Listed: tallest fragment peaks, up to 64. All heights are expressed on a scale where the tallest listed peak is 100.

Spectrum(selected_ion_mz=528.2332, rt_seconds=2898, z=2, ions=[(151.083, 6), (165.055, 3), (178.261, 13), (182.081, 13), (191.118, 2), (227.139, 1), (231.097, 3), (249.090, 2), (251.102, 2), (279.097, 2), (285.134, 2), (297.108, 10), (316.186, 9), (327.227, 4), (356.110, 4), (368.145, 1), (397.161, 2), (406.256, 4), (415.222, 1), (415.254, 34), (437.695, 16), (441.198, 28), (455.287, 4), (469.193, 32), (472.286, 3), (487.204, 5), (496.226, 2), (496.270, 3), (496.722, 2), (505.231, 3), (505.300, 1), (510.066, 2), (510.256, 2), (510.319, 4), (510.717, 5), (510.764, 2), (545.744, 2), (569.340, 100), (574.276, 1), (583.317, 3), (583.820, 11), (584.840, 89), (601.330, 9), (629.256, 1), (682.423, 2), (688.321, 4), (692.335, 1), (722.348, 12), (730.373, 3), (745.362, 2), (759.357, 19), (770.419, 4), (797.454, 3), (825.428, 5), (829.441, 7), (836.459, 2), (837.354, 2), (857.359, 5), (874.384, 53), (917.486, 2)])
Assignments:
182.081  y1+ +Y
297.108  y2+ +D
368.145  y3+ +A
629.256  y5+ +FN
837.354  y7+ +AH
574.276  b5+
688.321  b6+ +N
759.357  b7+ +A
874.384  b8+ +D
437.695  b8++
279.097  y2-H2O+
857.359  b8-NH3+
191.118  a2+
Proposed peptide: AFAHFNADY
Match confidence: firm, 99%
Other possibilities: none
Mods: none
Calculated monoisotopic mass: 1054.4508 Da
Precursor mass error: +0.9 ppm
Intensity explained: 23%
Source protein: Gamma-aminobutyric acid receptor subunit delta (GABRD, O14764)
Residues: 329-337
Species: Homo sapiens
Neutral mass: 1054.452 Da
Order not fixed by the main ion series: A1-F2, A3-H4

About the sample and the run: The biological material was derived from Homo sapiens. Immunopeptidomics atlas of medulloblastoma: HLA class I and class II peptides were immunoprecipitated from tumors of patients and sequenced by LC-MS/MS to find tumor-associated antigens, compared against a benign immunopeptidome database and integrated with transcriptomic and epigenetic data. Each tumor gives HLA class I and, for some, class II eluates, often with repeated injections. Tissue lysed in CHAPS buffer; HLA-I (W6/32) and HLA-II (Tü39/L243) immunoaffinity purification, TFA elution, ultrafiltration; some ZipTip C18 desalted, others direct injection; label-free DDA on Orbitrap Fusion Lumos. Sample conditions: material: brain tumor tissue; clinical group: medulloblastoma; extract: HLA class I immunoprecipitation (W6/32). The peptides under study were measured in the absence of a protease digestion step. Setup: Orbitrap Fusion Lumos, CID.